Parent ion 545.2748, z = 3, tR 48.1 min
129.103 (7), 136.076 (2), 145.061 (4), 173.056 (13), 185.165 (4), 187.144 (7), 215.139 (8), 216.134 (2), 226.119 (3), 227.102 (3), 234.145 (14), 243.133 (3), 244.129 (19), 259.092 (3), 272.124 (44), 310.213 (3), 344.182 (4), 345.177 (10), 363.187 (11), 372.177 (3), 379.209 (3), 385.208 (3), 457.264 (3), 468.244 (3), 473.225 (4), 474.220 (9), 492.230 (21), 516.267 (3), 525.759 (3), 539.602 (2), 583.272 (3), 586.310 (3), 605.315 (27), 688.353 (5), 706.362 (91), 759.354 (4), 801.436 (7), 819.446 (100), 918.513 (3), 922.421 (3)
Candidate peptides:
* QNLIDKYNEHGFR | probable, 90%
Chemical formula: C72H108N22O22
Calculated mass: 1632.8009 Da
Mass error: +1.0 ppm
Explained intensity: 5%
Bonds covered: 6 of 12
Organism: Segatella baroniae
Measured neutral mass: 1632.803 Da
Order taken from the database: Q1-I4, N8-E9, G11-R13
Peak labels: immonium Y = 136.076, y3 = 379.209, y4 = 516.267, y8^2 = 525.759, prec-NH3^3 = 539.602, y9^2 = 583.272, y6 = 759.354, y7 = 922.421

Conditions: The biological source of the sample is Segatella baroniae B14. Prevotella bryantii B14 was grown anaerobically with or without monensin (ethanol vehicle control) and sampled over 72 h for label-free proteomics. The design compares monensin-treated and control cultures across time points, with triplicate cultures. Sample conditions: strain: B14; material: cells; medium: M2-B. The sample was digested using trypsin. Spectra were recorded on Q Exactive HF using HCD fragmentation.